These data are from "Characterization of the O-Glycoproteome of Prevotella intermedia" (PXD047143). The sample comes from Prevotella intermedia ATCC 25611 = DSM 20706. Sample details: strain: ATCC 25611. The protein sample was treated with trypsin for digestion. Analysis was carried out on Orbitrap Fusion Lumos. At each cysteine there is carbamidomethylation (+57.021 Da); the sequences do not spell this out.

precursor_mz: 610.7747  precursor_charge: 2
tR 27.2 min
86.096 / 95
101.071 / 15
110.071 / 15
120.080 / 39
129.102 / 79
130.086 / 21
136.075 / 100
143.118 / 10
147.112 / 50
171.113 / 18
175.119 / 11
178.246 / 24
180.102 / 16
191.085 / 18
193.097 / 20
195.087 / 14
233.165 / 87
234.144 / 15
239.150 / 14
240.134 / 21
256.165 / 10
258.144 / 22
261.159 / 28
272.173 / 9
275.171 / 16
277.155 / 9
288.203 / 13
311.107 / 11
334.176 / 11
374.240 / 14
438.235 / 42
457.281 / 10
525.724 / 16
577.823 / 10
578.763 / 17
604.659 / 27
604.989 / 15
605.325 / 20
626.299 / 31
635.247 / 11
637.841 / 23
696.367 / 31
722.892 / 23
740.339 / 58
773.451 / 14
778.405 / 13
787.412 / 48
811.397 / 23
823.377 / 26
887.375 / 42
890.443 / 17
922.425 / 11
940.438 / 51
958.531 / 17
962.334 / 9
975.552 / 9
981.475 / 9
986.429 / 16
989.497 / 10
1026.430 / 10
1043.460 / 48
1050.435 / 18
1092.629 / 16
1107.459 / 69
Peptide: IGYM(ox)NGMYQK (0.99)
Mods: oxidation on M4
Molecular formula: C53H81N13O16S2
Precursor mass error: -1.4 ppm
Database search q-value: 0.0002
Neutral mass: 1219.535 Da
Specificity: one end was not made by the enzyme
Order not shown by the fragments: G6-M7
Peak annotations:
- y1, 147.112
- y2, 275.171
- y3, 438.235
- y5, 626.299
- y6, 740.339
- y7, 887.375
- y8, 1050.435
- y8²⁺, 525.724
- y9, 1107.459
- b2, 171.113
- b3, 334.176
- y1-H2O, 129.102
- y1-NH3, 130.086
- y2-NH3, 258.144
- y7-CH4SO, 823.377
- y9-CH4SO, 1043.460
- b6-NH3, 635.247
- a2, 143.118
- imm L/I, 86.096
- imm Q, 101.071
- imm Y, 136.075